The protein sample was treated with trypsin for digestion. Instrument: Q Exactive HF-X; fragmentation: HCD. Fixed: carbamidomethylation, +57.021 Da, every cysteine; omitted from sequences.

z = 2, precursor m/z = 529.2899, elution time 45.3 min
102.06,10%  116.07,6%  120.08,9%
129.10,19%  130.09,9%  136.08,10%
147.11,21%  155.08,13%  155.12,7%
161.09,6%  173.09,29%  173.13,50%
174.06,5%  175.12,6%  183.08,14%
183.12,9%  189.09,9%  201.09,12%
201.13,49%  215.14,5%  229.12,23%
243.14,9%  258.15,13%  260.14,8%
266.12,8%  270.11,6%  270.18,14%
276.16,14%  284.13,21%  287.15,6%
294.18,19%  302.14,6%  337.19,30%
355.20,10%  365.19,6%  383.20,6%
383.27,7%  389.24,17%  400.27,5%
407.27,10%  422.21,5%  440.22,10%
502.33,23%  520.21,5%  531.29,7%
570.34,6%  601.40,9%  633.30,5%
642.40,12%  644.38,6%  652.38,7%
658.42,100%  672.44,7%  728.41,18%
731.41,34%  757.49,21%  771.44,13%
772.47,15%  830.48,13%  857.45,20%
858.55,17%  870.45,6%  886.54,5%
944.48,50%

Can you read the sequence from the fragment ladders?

Precursor (2+) at m/z 529.2899: neutral mass 1056.565 Da.

Start at 19.018 (water plus a proton) and follow the y series from the C-terminus:
y1 147.11: +128.09 = K
y2 294.18: +147.07 = F
y3 407.27: +113.09 = L/I
y4 570.34: +163.07 = Y
y6 728.41: +158.07 = a gap, perhaps A + S, or G + T
y7 857.45: +129.04 = E
y8 944.48: +87.03 = S
What is left from the last y ion to MH+: 113.09 = L/I

Partial sequence: LSE[158.07]YLFK. Any L could be I.

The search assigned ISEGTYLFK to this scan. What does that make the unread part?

158.07 = GT (calculated 158.069)
Whole peptide: calculated 1056.549 Da, measured 1056.565.

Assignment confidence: 0.99
Peak labels: 102.06 -> imm. E, 120.08 -> imm. F, 129.10 -> y1-H2O, 130.09 -> y1-NH3, 136.08 -> imm. Y, 147.11 -> y1, 173.13 -> a2, 183.12 -> b2-H2O, 201.13 -> b2, 294.18 -> y2, 407.27 -> y3, 570.34 -> y4, 633.30 -> b6-H2O, 728.41 -> y6, 857.45 -> y7, 944.48 -> y8